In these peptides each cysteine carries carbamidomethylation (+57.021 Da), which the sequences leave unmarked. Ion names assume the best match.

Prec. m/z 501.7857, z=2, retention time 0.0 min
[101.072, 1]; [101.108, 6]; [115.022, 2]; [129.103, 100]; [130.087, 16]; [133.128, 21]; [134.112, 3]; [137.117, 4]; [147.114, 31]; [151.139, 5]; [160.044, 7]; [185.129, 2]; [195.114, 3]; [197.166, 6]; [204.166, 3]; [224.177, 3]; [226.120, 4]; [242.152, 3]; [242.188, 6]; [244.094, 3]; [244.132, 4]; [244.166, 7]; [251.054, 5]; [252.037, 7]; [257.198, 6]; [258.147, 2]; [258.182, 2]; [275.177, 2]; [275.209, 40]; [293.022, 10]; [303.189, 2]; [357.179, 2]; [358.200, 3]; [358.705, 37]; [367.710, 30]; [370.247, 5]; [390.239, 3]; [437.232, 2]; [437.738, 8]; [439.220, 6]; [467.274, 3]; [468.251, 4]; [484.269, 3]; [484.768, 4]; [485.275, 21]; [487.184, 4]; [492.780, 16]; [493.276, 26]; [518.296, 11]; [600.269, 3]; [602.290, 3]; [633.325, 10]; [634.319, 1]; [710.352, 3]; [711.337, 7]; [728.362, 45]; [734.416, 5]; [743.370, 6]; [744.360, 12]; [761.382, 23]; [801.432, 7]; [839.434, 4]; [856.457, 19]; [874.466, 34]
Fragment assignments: 147.11 = y1 +K, 275.21 = y2 +K, 390.24 = y3 +D, 518.30 = y4 +Q, 633.33 = y5 +D, 761.38 = y6 +Q, 874.47 = y7 +L, 437.74 = y7++, 242.19 = b2 +KL, 370.25 = b3 +Q, 485.28 = b4 +D, 728.36 = b6 +QD, 856.46 = b7 +K, 129.10 = y1-H2O, 130.09 = y1-NH3, 257.20 = y2-H2O, 258.18 = y2-NH3, 743.37 = y6-H2O, 744.36 = y6-NH3, 224.18 = b2-H2O, 468.25 = b4-NH3, 710.35 = b6-H2O, 711.34 = b6-NH3, 839.43 = b7-NH3, 101.11 = a1, 492.78 = p-H2O++, 493.28 = p-NH3++, 242.15 = int. LQ, 244.09 = int. QD, 244.13 = int. DK, 357.18 = int. LQD, 487.18 = int. QDQD, 101.07 = imm Q
Best candidate: KLQDQDKK (99%)
Mods: none | Bonds covered: 7 of 7 | Protein match: Germinal center-associated signaling and motility-like protein (GCSAML, Q5JQS6) | Residues: 39-46 | Precursor neutral mass: 1001.557 Da

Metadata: The biological source of the sample is Homo sapiens. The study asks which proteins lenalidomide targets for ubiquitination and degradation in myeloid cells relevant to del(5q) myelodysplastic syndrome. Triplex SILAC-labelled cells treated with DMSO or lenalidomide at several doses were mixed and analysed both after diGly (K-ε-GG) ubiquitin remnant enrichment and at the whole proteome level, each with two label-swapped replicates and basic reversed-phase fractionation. Sample details: extract: whole proteome; method: triplex SILAC (light/medium/heavy), basic reversed-phase fractionation, Q Exactive; silac mix: light DMSO, medium lenalidomide 1 uM, heavy lenalidomide 10 uM; fraction: A. The proteins had been digested by trypsin. The experiment used HCD for fragmentation.